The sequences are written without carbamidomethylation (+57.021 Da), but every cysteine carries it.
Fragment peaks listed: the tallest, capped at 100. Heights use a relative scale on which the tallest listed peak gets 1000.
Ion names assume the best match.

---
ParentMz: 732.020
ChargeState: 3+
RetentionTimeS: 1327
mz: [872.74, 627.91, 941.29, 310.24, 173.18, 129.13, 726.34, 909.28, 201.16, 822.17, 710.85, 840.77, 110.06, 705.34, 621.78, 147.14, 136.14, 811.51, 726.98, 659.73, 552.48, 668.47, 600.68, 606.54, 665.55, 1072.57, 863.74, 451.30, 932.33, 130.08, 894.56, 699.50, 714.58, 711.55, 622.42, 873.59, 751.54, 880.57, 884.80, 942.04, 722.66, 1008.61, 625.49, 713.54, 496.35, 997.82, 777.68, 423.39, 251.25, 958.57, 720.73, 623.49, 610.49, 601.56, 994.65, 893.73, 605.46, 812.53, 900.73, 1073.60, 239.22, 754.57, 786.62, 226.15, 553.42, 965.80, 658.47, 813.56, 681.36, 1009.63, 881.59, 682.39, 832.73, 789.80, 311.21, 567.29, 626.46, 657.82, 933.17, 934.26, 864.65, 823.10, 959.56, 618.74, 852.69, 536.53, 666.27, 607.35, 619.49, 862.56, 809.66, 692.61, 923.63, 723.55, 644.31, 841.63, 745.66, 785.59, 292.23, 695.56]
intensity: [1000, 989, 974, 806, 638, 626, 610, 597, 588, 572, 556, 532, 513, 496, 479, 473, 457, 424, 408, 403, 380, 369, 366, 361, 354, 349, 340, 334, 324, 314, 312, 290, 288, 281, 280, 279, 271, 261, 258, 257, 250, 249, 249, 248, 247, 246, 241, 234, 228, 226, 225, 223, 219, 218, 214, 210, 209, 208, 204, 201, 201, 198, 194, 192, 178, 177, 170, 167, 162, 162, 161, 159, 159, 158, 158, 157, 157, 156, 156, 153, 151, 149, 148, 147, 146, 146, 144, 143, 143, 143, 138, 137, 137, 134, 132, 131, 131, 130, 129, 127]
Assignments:
147.14: y1
310.24: y2
496.35: y4
625.49: y5
811.51: y7
958.57: y8
1072.57: y9
600.68: y10(2+)
657.82: y11(2+)
722.66: y12(2+)
786.62: y13(2+)
822.17: y14(2+)
872.74: y15(2+)
941.29: y16(2+)
627.91: y16(3+)
665.55: y17(3+)
201.16: b2
451.30: b4
226.15: b4(2+)
552.48: b5
751.54: b7
880.57: b8
692.61: b12(2+)
785.59: b14(2+)
893.73: b16(2+)
129.13: y1-H2O
292.23: y2-H2O
173.18: a2
726.34: parent-H2O(3+)
110.06: imm(H)
136.14: imm(Y)
553.42: b5 13C
812.53: y7 13C
881.59: b8 13C
959.56: y8 13C
1073.60: y9 13C
Sequence: SLIHTAQENKNM[+15.9949]GEESVYK, near certain, 99%
Calculated monoisotopic mass: 2193.0372 Da

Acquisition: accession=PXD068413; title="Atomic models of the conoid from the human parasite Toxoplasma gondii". The sample is from Toxoplasma gondii. enzyme=trypsin. The spectra were recorded on Orbitrap Eclipse. Fragment m/z values are accurate only to about 0.5.